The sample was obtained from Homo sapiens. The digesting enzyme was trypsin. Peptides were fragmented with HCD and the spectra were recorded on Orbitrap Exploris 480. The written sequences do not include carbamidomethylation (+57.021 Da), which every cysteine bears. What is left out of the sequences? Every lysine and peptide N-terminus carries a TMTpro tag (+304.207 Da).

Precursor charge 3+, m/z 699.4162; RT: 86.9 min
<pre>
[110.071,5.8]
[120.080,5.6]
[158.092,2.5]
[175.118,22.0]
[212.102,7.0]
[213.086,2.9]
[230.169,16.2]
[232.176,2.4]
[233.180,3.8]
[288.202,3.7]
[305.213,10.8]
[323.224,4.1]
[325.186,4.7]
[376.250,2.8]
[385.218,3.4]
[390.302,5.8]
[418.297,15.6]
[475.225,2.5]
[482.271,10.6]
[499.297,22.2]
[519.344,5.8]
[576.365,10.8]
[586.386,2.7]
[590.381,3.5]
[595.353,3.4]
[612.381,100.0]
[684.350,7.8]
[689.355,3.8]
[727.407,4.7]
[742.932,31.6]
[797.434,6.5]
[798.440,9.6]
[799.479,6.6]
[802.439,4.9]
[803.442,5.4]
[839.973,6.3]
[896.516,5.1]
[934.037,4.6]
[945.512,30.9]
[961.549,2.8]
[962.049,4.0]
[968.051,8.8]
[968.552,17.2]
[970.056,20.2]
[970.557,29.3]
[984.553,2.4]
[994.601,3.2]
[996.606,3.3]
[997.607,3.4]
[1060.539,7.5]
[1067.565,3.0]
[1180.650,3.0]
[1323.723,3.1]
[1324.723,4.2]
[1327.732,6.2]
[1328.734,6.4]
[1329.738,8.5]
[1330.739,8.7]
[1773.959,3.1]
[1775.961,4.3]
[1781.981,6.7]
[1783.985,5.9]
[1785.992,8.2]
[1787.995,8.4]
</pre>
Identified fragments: none made
Putative IDs: unknown